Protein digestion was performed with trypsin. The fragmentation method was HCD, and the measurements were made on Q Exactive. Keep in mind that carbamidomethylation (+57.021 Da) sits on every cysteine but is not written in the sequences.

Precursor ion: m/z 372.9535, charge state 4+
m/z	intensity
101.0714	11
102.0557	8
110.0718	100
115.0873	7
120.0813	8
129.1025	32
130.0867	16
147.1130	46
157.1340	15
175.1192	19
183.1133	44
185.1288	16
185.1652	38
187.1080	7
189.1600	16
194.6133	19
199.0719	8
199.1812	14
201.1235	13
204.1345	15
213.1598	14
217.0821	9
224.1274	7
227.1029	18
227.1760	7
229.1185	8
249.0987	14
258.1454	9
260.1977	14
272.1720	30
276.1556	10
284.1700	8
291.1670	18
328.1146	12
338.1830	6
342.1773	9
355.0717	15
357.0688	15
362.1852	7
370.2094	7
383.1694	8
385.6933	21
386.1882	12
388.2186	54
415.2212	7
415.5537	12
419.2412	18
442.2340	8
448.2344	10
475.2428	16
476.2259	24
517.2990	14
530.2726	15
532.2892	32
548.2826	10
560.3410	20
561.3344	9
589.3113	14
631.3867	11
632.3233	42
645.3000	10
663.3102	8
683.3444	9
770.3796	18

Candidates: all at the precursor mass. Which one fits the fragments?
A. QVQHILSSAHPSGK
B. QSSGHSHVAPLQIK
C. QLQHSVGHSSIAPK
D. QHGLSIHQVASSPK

Choice A, QVQHILSSAHPSGK.

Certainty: confident
Peak assignments: imm. H 110.07, y4 388.22, y1 147.11, y1-H2O 129.10, b4-NH3 476.23, y8++ 385.69, y4++ 194.61, y3 291.17, y8 770.38, y1-NH3 130.09, b4-H2O 475.24, y2 204.13, b5-NH3 589.31, a1 101.07, b13+++ 448.23, y7++ 342.18, y7 683.34, y9++ 442.23, internal SSAH 383.17, y2-NH3 187.11, y4-H2O 370.21, b3-H2O 338.18